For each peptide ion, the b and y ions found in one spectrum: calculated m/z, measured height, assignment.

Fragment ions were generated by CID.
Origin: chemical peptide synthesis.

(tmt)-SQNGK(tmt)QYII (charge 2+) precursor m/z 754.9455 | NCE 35
(689.398 100) (b8(2+))
(632.856 81) (b7(2+))
(551.324 14) (b6(2+))
(487.295 6) (b5(2+))
(950.587 4) (y6)
(559.304 3) (b3)
(1064.630 3) (y7)
(317.202 2) (b1)
(445.261 2) (b2)
(616.325 2) (b4)
(1192.689 2) (y8)
(536.308 1) (y4)
(596.848 1) (y8(2+))
(973.583 1) (b5)
(1101.642 1) (b6)

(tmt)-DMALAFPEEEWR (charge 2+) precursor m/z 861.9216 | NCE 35
(731.396 100) (b5)
(878.464 71) (b6)
(660.359 63) (b4)
(845.379 56) (y6)
(1063.484 50) (y8)
(547.275 49) (b3)
(992.447 48) (y7)
(361.198 41) (y2)
(1362.645 35) (b10)
(1247.605 34) (y10)
(1176.568 31) (y9)
(476.238 30) (b2)
(619.283 29) (y4)
(345.197 28) (b1)
(1378.646 26) (y11)
(1104.560 18) (b8)
(1233.602 15) (b9)
(490.241 13) (y3)
(1548.724 8) (b11)
(975.517 5) (b7)
(748.326 3) (y5)
(689.827 1) (y11(2+))

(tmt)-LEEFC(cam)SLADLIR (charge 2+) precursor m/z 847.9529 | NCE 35
(1294.619 100) (b9)
(401.287 65) (y3)
(601.339 37) (b3)
(1094.566 32) (y9)
(472.297 31) (b2)
(1352.651 30) (y11)
(1223.609 27) (y10)
(748.408 19) (b4)
(343.254 17) (b1)
(908.439 16) (b5)
(995.471 16) (b6)
(1520.787 16) (b11)
(1179.592 13) (b8)
(1407.703 13) (b10)
(787.467 12) (y7)
(947.498 12) (y8)
(1108.555 11) (b7)
(516.314 8) (y4)
(587.351 7) (y5)
(547.787 5) (y9(2+))
(700.435 5) (y6)
(288.203 3) (y2)
(474.253 1) (y8(2+))

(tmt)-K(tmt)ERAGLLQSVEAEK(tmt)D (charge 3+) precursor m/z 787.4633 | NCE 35
(721.448 100) (b9(2+))
(835.504 95) (b11(2+))
(935.544 79) (b13(2+))
(691.382 71) (y4)
(677.932 55) (b8(2+))
(822.960 45) (y13(2+))
(770.982 38) (b10(2+))
(820.425 38) (y5)
(491.303 36) (y2)
(871.022 36) (b12(2+))
(716.471 33) (b2)
(620.345 31) (y3)
(1006.525 31) (y7)
(557.361 26) (b6(2+))
(587.428 26) (b1)
(613.903 26) (b7(2+))
(919.493 24) (y6)
(744.909 17) (y12(2+))
(1417.774 14) (y11)
(436.790 12) (b3(2+))
(500.819 12) (b5(2+))
(709.390 12) (y11(2+))
(887.481 12) (y14(2+))
(1134.584 10) (y8)
(358.739 7) (b2(2+))
(872.572 7) (b3)
(1000.630 7) (b5)
(1226.798 7) (b7)
(1247.668 7) (y9)
(294.218 5) (b1(2+))
(460.250 5) (y6(2+))
(472.308 5) (b4(2+))
(624.338 5) (y9(2+))
(680.880 5) (y10(2+))
(943.609 5) (b4)
(1113.714 5) (b6)
(1488.811 5) (y12)
(1354.857 2) (b8)
(1670.000 2) (b11)

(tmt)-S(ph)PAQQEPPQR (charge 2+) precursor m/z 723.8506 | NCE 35
(497.283 100) (y4)
(1050.533 73) (y9)
(950.418 60) (b6)
(397.169 43) (b1)
(693.317 32) (b4)
(626.326 23) (y5)
(565.258 9) (b3)
(754.384 9) (y6)
(821.376 8) (b5)
(1272.582 7) (b9)
(882.443 6) (y7)
(303.178 4) (y2)
(400.230 4) (y3)
(477.244 3) (y8(2+))
(377.696 2) (y6(2+))
(494.221 2) (b2)
(525.770 2) (y9(2+))
(953.480 2) (y8)
(1144.524 2) (b8)
(1047.471 1) (b7)

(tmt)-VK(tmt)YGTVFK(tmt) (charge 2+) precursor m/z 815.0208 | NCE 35
(650.905 100) (y7(2+))
(686.497 93) (b2)
(943.545 89) (y6)
(523.344 82) (y2)
(780.482 70) (y5)
(1106.697 65) (b6)
(1300.803 54) (y7)
(376.276 53) (y1)
(1253.766 47) (b7)
(849.560 40) (b3)
(1007.629 35) (b5)
(622.413 28) (y3)
(329.239 20) (b1)
(723.460 18) (y4)
(906.581 18) (b4)
(627.387 17) (b7(2+))
(553.852 15) (b6(2+))
(504.318 7) (b5(2+))
(453.794 2) (b4(2+))